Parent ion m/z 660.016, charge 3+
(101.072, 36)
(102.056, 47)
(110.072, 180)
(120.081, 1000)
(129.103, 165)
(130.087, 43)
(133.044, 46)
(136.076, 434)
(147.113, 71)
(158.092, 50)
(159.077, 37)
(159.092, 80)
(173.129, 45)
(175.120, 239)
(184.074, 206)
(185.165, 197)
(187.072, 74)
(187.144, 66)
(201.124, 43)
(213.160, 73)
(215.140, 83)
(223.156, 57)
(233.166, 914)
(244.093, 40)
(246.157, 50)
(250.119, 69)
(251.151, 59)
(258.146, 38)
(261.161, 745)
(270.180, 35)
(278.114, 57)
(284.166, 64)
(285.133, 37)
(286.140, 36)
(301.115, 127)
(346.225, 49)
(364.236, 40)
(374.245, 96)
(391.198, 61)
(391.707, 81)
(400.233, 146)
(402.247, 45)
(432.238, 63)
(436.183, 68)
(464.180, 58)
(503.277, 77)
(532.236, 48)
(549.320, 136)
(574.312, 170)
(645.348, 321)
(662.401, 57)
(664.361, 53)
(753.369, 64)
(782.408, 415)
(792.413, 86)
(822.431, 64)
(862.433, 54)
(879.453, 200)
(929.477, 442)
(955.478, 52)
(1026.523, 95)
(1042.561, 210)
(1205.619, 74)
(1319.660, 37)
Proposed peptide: IFLVGENYLFHAAAWAR, 99%
Formula: C96H136N24O22
Theoretical neutral mass: 1977.0261 Da
Explained intensity: 75%
Bonds covered: 14 of 16
Protein's organism: Neurospora crassa
Precursor neutral mass: 1977.026 Da
Fragment annotation: 175.120 -> y1, 246.157 -> y2, 432.238 -> y3, 503.277 -> y4, 574.312 -> y5, 645.348 -> y6, 782.408 -> y7, 391.707 -> y7++, 929.477 -> y8, 1042.561 -> y9, 1205.619 -> y10, 1319.660 -> y11, 753.369 -> y13++, 261.161 -> b2, 374.245 -> b3, 158.092 -> y1-NH3, 233.166 -> a2, 159.077 -> GE-CO internal, 185.165 -> LV-CO internal, 187.072 -> GE internal, 213.160 -> LV internal, 244.093 -> EN internal, 250.119 -> NY-CO internal, 270.180 -> LVG internal, 278.114 -> NY internal, 285.133 -> FH internal, 286.140 -> VGE internal, 301.115 -> GEN internal, 391.198 -> NYL internal, 464.180 -> GENY internal, 102.056 -> imm E, 110.072 -> imm H, 120.081 -> imm F, 136.076 -> imm Y, 159.092 -> imm W

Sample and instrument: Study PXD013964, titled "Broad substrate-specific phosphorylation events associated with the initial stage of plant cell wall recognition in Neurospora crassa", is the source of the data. The sample derives from Neurospora crassa. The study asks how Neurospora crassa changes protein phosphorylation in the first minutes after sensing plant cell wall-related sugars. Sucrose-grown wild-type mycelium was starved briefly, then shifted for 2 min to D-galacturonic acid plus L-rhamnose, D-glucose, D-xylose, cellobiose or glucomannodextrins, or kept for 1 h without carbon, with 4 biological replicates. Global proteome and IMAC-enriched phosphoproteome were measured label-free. The digest was prepared with trypsin. Mass spectrometer: Q Exactive.